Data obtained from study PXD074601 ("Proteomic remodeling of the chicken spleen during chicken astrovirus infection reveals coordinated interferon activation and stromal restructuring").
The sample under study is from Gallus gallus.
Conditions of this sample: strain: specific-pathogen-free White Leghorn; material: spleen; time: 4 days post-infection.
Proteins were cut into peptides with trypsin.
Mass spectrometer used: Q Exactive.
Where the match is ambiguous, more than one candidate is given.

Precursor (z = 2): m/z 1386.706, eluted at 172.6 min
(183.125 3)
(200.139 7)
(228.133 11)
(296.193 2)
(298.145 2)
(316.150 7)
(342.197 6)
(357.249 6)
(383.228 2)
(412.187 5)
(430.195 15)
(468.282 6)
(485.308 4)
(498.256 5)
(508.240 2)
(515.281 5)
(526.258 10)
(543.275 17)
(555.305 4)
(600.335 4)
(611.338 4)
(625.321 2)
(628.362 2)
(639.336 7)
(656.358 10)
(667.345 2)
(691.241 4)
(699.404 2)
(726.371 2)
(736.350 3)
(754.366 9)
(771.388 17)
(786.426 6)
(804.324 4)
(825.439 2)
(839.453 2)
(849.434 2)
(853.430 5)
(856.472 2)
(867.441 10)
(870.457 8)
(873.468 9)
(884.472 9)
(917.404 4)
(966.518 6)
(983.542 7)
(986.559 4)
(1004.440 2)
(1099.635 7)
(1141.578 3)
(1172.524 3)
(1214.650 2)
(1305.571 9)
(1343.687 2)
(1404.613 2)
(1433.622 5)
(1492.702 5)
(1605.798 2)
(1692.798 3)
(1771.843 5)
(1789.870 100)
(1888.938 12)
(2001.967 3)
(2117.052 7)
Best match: NLSDLIDLVPSLC(+45.99)EDLLSSVDQPLK
Confidence in the match: 0.99
Not ruled out: nothing close
Elemental formula: C120H202N28O42S2 | Calculated mass: 2771.3973 Da | Bonds covered: 20 of 24 | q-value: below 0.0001 | Protein match: F-actin-capping protein subunit beta isoforms 1 and 2 (CAPZB, P14315) | Species: Gallus gallus | Neutral mass: 2771.397 Da | Order not fixed by the main ion series: N1-L2, S3-D4, P23-K25
Ion assignments: 357.25 y3, 485.31 y4, 600.34 y5, 699.40 y6, 786.43 y7, 873.47 y8, 986.56 y9, 1099.64 y10, 1214.65 y11, 1343.69 y12, 1492.70 y13, 1605.80 y14, 1692.80 y15, 1789.87 y16, 1888.94 y17, 2117.05 y19, 228.13 b2, 430.20 b4, 543.28 b5, 656.36 b6, 771.39 b7, 884.47 b8, 983.54 b9, 468.28 y4-NH3, 1771.84 y16-H2O, 412.19 b4-H2O, 639.34 b6-NH3, 754.37 b7-NH3, 867.44 b8-NH3, 966.52 b9-NH3, 200.14 a2, 515.28 a5, 628.36 a6, 856.47 a8, 316.15 internal LSD, 691.24 internal PSLC(+45.99)ED